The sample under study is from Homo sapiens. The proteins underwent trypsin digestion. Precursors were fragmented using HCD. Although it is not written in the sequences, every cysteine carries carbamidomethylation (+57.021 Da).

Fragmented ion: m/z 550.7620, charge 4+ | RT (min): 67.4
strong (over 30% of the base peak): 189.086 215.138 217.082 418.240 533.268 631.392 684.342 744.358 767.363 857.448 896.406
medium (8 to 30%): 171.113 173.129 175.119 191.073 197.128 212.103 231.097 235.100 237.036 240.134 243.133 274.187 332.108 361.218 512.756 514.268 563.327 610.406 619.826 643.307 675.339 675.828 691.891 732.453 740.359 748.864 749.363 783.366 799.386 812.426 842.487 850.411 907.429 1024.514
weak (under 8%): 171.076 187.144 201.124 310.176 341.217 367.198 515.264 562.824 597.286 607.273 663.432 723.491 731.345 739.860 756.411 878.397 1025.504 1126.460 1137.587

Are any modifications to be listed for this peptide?
No, nothing to report.

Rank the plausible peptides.
#1 GLSEDTTEETLKESFDGSVR (99%)

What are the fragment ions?
171.11 b2; 173.13 int. LS-CO; 175.12 y1; 187.14 int. TL-CO; 189.09 int. SE-CO; 197.13 int. TL-H2O; 201.12 int. LS; 215.14 int. TL; 217.08 int. SE; 231.10 int. TE; 240.13 b3-H2O; 274.19 y2; 332.11 int. SED; 361.22 y3; 418.24 y4; 512.76 y9(2+); 515.26 y5-H2O; 533.27 y5; 619.83 y11(2+); 675.34 y12-H2O(2+); 675.83 y12-NH3(2+); 684.34 y12(2+); 739.86 y13-H2O(2+); 740.36 y13-NH3(2+); 748.86 y13(2+); 749.36 y7-H2O; 767.36 y7; 799.39 y14(2+); 878.40 y8-H2O; 896.41 y8; 907.43 y16(2+); 1024.51 y9; 1137.59 y10

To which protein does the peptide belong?
Nucleolin (NCL, P19338), residues 578 to 597.